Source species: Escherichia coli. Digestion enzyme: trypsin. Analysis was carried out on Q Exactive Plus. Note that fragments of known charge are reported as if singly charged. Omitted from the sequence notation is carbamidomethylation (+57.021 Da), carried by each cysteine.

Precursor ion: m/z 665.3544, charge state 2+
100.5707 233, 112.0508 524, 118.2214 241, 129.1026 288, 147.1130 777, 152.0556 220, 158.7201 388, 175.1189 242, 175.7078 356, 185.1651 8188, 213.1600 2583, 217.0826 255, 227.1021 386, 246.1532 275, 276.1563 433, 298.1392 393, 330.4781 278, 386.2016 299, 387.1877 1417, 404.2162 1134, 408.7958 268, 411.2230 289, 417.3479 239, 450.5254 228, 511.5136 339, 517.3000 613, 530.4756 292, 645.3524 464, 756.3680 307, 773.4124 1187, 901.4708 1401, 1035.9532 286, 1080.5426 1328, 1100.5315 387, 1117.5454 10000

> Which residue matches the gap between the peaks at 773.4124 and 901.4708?
They sit 128.0584 apart, and that matches glutamine (Q) (residue mass 128.0586).

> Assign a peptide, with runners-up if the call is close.
VISEQQQIQEK (prob. 99%)

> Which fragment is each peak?
129.1026 = y1-H2O, 147.1130 = y1, 185.1651 = a2, 213.1600 = b2, 217.0826 = SE internal, 276.1563 = y2, 386.2016 = y3-H2O, 387.1877 = y3-NH3, 404.2162 = y3, 411.2230 = b4-H2O, 517.3000 = y4, 645.3524 = y5, 773.4124 = y6, 901.4708 = y7, 1100.5315 = y9-NH3, 1117.5454 = y9

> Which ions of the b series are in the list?
b2.

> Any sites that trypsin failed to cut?
Zero.

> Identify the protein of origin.
Probable iron export permease protein FetB (fetB, P77307), residues 149 to 159.